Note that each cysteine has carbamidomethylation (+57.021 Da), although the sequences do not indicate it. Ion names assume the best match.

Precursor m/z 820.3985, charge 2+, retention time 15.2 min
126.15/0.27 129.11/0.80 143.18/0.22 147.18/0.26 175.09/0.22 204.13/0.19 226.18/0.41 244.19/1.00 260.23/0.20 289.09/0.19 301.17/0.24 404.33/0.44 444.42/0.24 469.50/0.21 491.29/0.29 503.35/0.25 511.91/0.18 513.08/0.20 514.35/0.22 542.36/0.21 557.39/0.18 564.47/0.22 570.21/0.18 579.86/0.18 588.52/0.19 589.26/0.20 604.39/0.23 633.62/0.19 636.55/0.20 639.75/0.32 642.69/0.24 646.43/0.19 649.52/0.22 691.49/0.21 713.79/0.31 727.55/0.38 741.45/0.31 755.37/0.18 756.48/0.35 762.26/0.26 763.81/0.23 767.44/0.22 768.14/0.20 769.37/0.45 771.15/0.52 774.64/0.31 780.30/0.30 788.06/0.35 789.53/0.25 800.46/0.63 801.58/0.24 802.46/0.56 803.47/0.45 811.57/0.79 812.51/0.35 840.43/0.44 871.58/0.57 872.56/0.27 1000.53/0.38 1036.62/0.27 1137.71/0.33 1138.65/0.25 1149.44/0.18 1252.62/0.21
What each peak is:
147.18 → y1 +K
244.19 → y2 +P
404.33 → y3 +C
491.29 → y4 +S
604.39 → y5 +L
800.46 → y7 +PV
871.58 → y8 +A
1000.53 → y9 +E
1137.71 → y10 +H
1252.62 → y11 +D
771.15 → y13²⁺ +CK
260.23 → b2 +VC
503.35 → b4 +KD
769.37 → b6 +HE
840.43 → b7 +A
469.50 → b8²⁺ +P
1036.62 → b9 +V
129.11 → y1-H2O
226.18 → y2-H2O
811.57 → prec-H2O²⁺
801.58 → y7 13C
872.56 → y8 13C
1138.65 → y10 13C
Best candidate: VCKDHEAPVLSCPK (high, 99%)
Chemical formula: C69H114N20O22S2; Error: -2.0 ppm; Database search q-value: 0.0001; Source protein: Sushi, von Willebrand factor type A, EGF and pentraxin domain-containing protein 1-like (A0A913XUJ7); Residues: 544-557; Observed mass: 1638.782 Da; Residues whose order the peaks leave open: none

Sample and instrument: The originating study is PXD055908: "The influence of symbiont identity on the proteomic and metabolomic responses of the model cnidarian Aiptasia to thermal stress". organism=Exaiptasia diaphana. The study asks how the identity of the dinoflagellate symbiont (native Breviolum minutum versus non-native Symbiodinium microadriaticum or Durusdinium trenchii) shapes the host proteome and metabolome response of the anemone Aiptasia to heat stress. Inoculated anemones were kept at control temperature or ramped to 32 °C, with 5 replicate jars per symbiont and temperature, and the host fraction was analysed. Experimental condition: material: host tissue fraction (symbionts removed). The digestion used trypsin. Which instrument and fragmentation? Orbitrap Fusion Lumos and HCD. The fragment scans are low resolution (about ±0.5 m/z).